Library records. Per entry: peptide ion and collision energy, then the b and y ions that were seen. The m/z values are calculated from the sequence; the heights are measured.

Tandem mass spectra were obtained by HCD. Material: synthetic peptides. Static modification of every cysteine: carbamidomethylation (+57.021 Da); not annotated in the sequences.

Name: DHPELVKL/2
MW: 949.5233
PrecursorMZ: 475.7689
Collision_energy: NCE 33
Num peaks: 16
132.102 9 y1
240.098 1 b4++
253.093 100 b2
260.197 24 y2
349.726 2 y6++
350.146 2 b3
359.265 6 y3
410.222 2 b7++
418.255 2 y7++
472.349 4 y4
479.188 15 b4
592.273 32 b5
601.392 1 y5
691.341 20 b6
698.445 29 y6
819.436 1 b7

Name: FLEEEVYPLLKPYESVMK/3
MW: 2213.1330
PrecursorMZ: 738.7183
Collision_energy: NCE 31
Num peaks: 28
147.113 28 y1
261.160 94 b2
278.153 31 y2
377.222 5 y3
390.202 17 b3
427.210 4 y7++
464.254 12 y4
491.257 6 y8++
519.245 7 b4
593.296 5 y5
604.341 3 y10++
652.868 98 y11++
729.898 5 b12++
734.399 60 y12++
747.356 5 b6
783.934 22 y13++
848.455 31 y14++
853.412 95 y7
912.976 38 y15++
969.001 20 b16++
977.498 65 y16++
981.507 39 y8
1034.040 8 y17++
1094.591 28 y9
1120.556 3 b9
1207.676 13 y10
1304.728 100 y11
1467.792 18 y12

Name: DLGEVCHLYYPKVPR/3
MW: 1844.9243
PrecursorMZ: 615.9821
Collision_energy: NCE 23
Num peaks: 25
229.118 20 b2
272.172 3 y2
286.140 8 b3
298.698 11 y5++
371.240 2 y3
380.229 4 y6++
415.182 8 b4
461.761 1 y7++
499.335 1 y4
514.251 3 b5
518.303 2 y8++
544.247 2 b9++
586.832 5 y9++
596.388 16 y5
666.848 23 y10++
716.382 28 y11++
759.451 4 y6
780.903 9 y12++
809.414 100 y13++
922.515 5 y7
924.424 2 b8
1035.599 3 y8
1087.488 4 b9
1172.657 1 y9
1250.551 2 b10

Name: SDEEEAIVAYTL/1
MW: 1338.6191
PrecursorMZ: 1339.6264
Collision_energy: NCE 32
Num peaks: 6
332.109 21 b3
461.151 24 b4
590.194 15 b5
661.231 100 b6
774.315 29 b7
873.384 10 b8

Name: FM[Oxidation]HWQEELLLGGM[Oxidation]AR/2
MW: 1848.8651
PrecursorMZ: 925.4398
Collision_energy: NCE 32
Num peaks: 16
175.119 19 y1
295.111 12 b2
432.170 100 b3
507.234 80 y5
618.249 45 b4
620.318 48 y6
733.403 52 y7
778.388 92 y13++
846.487 39 y8
975.529 37 y9
1004.393 11 b7
1104.572 63 y10
1117.477 14 b8
1232.630 77 y11
1343.645 13 b10
1418.710 68 y12